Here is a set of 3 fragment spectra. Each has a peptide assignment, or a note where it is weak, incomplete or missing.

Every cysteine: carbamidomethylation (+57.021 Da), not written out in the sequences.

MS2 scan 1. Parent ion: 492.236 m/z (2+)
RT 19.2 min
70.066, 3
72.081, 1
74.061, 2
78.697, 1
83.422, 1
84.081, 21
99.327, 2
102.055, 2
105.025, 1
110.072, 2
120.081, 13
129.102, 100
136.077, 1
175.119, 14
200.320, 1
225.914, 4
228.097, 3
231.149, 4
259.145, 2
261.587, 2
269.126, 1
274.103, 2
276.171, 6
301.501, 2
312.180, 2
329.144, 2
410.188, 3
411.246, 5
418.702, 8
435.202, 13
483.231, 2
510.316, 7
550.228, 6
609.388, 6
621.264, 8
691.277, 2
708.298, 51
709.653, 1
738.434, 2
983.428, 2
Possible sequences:
1. FKSADMER | 99%
From protein: Sporulation protein (OGH68_07775, A0ABY6I316)
Organism: Streptomyces peucetius
Interpreted peaks: {"y6": 708.298, "Imm-K-NH3": 84.081, "y1": 175.119, "Imm-F": 120.081, "y3": 435.202, "y7^2+": 418.702, "y5": 621.264, "b2": 276.171, "y4": 550.228, "y7-NH3^2+": 410.188, "precursor-H2O^2+": 483.231, "b2-NH3": 259.145, "y6-NH3": 691.277, "internal SAD": 274.103, "Imm-E": 102.055}

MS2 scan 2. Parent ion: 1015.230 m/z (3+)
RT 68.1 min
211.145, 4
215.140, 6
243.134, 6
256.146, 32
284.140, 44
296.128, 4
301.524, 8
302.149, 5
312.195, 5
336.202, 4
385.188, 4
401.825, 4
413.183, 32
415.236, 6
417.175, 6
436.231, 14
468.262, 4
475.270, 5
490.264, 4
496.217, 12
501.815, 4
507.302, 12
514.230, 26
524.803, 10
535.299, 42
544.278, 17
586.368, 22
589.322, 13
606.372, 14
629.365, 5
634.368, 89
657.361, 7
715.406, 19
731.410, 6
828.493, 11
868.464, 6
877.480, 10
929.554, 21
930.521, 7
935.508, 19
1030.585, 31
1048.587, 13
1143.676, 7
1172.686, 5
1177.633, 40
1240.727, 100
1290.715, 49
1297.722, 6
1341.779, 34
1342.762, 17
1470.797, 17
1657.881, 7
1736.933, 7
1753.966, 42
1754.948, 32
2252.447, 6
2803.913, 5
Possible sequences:
1. AGAVHVVPFGLEIPWETPITTIEGQLLR | 70%
2. AGAVHVVPFGLEIPWETPITTIEGQILR | 25%
Interpreted peaks for the leading candidate: {"y11": 1240.727, "b7": 634.368, "b13": 1290.715, "internal PW": 284.140, "b6": 535.299, "y15": 1753.966, "b12": 1177.633, "y12": 1341.779, "internal PWE": 413.183, "internal PW-CO": 256.146, "y9": 1030.585, "internal PWET": 514.230, "y5": 586.368, "y8": 929.554, "b10": 935.508, "y6": 715.406, "internal PFGLE": 544.278, "y13": 1470.797, "b5": 436.231, "a7": 606.372, "b12^2+": 589.322, "b11": 1048.587, "a6": 507.302, "y7": 828.493, "b11^2+": 524.803, "y15^2+": 877.480, "y10": 1143.676, "internal PFGLEI": 657.361, "y15-NH3": 1736.933, "internal LE": 243.134, "b8": 731.410, "internal PFGL": 415.236, "internal WET": 417.175, "y15-H2O^2+": 868.464, "internal IT": 215.140, "internal PFG": 302.149, "internal IP": 211.145, "internal VHV": 336.202, "b10^2+": 468.262}

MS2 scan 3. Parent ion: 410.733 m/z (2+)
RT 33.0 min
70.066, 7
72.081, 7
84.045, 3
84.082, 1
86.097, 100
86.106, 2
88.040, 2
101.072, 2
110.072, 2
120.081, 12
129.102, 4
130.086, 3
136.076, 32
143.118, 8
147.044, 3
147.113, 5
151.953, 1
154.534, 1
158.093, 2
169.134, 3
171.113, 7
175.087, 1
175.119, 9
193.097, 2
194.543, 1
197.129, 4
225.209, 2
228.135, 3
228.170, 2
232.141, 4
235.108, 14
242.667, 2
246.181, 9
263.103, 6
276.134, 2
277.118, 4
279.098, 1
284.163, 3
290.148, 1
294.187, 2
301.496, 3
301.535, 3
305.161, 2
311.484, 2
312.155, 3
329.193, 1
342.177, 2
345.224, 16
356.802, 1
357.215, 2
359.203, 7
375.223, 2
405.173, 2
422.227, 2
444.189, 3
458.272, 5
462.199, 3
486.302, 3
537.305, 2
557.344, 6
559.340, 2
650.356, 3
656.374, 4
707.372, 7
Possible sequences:
1. LGGAFEVK | 99%
From protein: Sporulation protein (OGH68_07775, A0ABY6I316)
Organism: Streptomyces peucetius
Interpreted peaks: {"Imm-L/I": 86.097, "Imm-F": 120.081, "y2": 246.181, "a2": 143.118, "y7": 707.372, "b2": 171.113, "Imm-V": 72.081, "y1": 147.113, "y1-H2O": 129.102, "internal FE": 277.118, "Imm-E-H2O": 84.045, "y6": 650.356, "b3": 228.135, "y1-NH3": 130.086, "y3-H2O": 357.215, "internal GAF": 276.134, "y2-H2O": 228.170, "y3": 375.223, "Imm-K-NH3": 84.082}

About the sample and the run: Derived from Streptomyces peucetius subsp. caesius. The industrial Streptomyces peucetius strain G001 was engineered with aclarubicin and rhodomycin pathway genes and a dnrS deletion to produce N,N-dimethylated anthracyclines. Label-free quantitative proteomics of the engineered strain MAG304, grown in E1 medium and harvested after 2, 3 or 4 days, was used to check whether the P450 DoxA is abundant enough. Proteins were proteolysed with trypsin. Instrument: Q Exactive HF; fragmentation: HCD.